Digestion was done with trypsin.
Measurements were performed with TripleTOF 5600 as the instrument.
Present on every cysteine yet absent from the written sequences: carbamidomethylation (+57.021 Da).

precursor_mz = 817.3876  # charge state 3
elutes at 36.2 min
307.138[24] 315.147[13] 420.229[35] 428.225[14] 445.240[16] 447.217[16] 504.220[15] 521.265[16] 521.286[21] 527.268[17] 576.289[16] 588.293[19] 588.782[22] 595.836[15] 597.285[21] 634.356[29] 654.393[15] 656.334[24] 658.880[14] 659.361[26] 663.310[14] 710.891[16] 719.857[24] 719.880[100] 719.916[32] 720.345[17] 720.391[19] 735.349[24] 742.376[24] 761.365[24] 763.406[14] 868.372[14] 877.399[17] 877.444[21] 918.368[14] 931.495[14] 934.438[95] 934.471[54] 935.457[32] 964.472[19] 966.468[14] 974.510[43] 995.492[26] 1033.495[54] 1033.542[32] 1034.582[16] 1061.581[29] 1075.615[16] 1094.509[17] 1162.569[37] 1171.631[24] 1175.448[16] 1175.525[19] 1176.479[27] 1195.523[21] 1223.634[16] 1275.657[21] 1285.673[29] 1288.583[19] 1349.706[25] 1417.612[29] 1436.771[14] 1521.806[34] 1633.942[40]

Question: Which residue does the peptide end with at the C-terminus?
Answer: Residue: lysine (K).

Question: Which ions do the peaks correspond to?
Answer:
| m/z | ion |
|---|---|
| 307.138 | y2 |
| 420.229 | y3 |
| 521.265 | y4 |
| 634.356 | y5 |
| 763.406 | y6 |
| 877.444 | y7 |
| 934.471 | y8 |
| 1033.542 | y9 |
| 1162.569 | y10 |
| 1275.657 | y11 |
| 1288.583 | b10 |
| 1417.612 | b11 |

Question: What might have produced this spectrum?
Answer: AYWQVHM[Oxidation]DQLEVGNELTLCK (0.99)

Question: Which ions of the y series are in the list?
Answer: y2, y3, y4, y5, y6, y7, y8, y9, y10 and y11.

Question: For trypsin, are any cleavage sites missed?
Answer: Count: 0.

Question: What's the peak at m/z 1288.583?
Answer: Peak m/z 1288.583 -> b10: the first 10 residues (AYWQVHMDQL), charge 1+.

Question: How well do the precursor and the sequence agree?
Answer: Theoretical m/z = 817.3875, thus error = +0.1 ppm.